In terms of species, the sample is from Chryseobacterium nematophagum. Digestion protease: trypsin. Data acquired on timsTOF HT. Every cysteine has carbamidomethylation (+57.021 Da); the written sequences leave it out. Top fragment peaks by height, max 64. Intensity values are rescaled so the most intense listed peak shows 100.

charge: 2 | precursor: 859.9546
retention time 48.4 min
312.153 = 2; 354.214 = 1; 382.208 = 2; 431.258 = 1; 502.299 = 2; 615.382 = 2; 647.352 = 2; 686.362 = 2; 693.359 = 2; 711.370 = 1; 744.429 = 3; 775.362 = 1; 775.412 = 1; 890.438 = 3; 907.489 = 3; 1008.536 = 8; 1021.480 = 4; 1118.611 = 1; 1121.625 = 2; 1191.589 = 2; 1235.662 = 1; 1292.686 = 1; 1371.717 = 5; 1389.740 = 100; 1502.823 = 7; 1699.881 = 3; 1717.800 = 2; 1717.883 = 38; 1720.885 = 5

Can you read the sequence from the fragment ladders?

The precursor at m/z 859.9546 with charge 2+ has a neutral mass of 1717.895 Da.

For the y series, read from the C-terminus and start from water plus a proton (19.018):
y(n) 431.258: +412.240 = a gap, not read here
y(n) 502.299: +71.041 = A
y(n) 615.382: +113.083 = L/I
y(n) 744.429: +129.047 = E
y(n) 907.489: +163.060 = Y
y(n) 1008.536: +101.047 = T
y(n) 1121.625: +113.089 = L/I
y(n) 1235.662: +114.037 = N
y(n) 1292.686: +57.024 = G
y(n) 1389.740: +97.054 = P
y(n) 1502.823: +113.083 = L/I
Going from the last y ion to the whole peptide (MH+): 216.08 = a gap, perhaps D + T, or E + S

That gives <216.08>LPGNLTYELA<412.240>; these steps do not settle the rest. Any L could be I.

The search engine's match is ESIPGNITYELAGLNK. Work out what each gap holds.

Gap 216.08 -> ES (216.075)
Gap 412.240 -> GLNK (412.243)
Its calculated mass is 1717.889 Da, and the precursor gives 1717.895.

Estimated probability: 99%
Labelled peaks:
* 312.153 = b3-H2O
* 382.208 = int IPGN
* 431.258 = y4
* 502.299 = y5
* 615.382 = y6
* 686.362 = y13-H2O(2+)
* 693.359 = b7-H2O
* 711.370 = b7
* 744.429 = y7
* 907.489 = y8
* 1008.536 = y9
* 1121.625 = y10
* 1235.662 = y11
* 1292.686 = y12
* 1371.717 = y13-H2O
* 1389.740 = y13
* 1502.823 = y14